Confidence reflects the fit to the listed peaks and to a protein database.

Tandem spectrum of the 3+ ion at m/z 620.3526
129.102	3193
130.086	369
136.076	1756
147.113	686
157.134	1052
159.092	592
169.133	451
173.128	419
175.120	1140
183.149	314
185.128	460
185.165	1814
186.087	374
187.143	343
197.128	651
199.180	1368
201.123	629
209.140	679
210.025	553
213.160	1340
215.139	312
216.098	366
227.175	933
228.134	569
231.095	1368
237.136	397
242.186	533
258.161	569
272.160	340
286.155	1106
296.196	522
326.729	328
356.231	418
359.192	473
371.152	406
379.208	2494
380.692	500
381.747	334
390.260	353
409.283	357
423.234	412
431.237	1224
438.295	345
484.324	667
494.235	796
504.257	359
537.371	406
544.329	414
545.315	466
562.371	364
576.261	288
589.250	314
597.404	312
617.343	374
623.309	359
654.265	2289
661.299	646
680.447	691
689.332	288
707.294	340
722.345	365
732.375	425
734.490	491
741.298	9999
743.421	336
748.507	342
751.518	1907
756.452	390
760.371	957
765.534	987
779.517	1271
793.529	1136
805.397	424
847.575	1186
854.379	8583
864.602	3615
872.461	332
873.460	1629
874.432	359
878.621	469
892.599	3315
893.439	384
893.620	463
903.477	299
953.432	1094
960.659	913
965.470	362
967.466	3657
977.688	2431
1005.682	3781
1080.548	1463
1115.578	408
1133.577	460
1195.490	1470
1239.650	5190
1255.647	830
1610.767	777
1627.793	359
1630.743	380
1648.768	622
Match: KLNKPVVLLISC[+57.0215]DGFR
Confidence in the match: 0.99
Mods: carbamidomethylation on C12; Chemical formula: C84H143N23O22S; Monoisotopic mass: 1858.0499 Da; Precursor mass error: -7.5 ppm; Matched intensity: 56%; Cleavages seen: 12 of 15; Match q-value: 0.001; Stretches of unproven order: K1-L2, P5-V6, G14-F15
Fragment matches: 169.133 [internal-PV-CO], 173.128 [internal-IS-CO], 175.120 [y1], 185.165 [internal-VL-CO], 197.128 [internal-PV], 199.180 [internal-LL-CO], 201.123 [internal-IS], 213.160 [internal-VL], 227.175 [internal-LL], 228.134 [internal-LN], 242.186 [b2], 296.196 [internal-PVV], 356.231 [b3], 371.152 [y6^2], 379.208 [y3], 381.747 [b7-NH3^2], 390.260 [b7^2], 409.283 [internal-PVVL], 484.324 [b4], 494.235 [y4], 654.265 [y5], 680.447 [b6], 741.298 [y6], 743.421 [y13-H2O^2], 751.518 [a7], 779.517 [b7], 854.379 [y7], 864.602 [a8], 892.599 [b8], 967.466 [y8], 977.688 [a9], 1005.682 [b9], 1080.548 [y9]

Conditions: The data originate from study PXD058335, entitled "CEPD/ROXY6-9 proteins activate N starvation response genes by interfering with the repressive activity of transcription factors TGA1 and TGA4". Sample species: Arabidopsis thaliana. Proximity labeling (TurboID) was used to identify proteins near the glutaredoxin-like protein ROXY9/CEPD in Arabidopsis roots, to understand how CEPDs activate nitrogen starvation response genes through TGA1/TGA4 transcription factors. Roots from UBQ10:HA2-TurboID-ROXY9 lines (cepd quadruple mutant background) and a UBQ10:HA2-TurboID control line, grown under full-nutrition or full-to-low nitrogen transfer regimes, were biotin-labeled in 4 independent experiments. Sample details: strain: Col-0; material: root; treatment: biotin 150 µM, 1 h; extract: streptavidin pull-down of biotinylated proteins. Peptides were produced with trypsin as the protease. The instrument was Q Exactive HF. Multiply charged fragments may be listed at their singly charged m/z, since the data were charge-deconvoluted.